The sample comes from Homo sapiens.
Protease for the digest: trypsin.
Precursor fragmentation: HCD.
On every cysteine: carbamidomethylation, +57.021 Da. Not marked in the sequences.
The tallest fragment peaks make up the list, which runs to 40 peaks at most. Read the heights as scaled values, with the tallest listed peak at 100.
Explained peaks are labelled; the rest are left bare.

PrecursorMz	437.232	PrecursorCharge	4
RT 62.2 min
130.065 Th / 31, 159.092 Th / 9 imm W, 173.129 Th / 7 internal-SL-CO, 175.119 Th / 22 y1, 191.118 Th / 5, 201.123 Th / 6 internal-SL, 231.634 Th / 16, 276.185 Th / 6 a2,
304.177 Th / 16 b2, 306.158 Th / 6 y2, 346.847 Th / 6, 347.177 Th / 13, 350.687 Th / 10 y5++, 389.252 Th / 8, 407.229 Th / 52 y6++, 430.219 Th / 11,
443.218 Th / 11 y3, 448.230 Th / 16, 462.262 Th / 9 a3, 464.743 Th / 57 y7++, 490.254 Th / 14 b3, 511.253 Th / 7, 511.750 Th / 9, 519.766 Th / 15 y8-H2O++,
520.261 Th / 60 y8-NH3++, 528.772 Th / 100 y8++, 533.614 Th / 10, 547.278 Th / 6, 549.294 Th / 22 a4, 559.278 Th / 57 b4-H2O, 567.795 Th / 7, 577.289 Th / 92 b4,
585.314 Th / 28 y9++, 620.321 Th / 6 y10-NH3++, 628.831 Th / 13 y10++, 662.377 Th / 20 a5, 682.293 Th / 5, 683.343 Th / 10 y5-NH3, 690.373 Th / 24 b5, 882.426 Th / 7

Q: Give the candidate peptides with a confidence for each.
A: RFWSLQDLTRHMR (99%)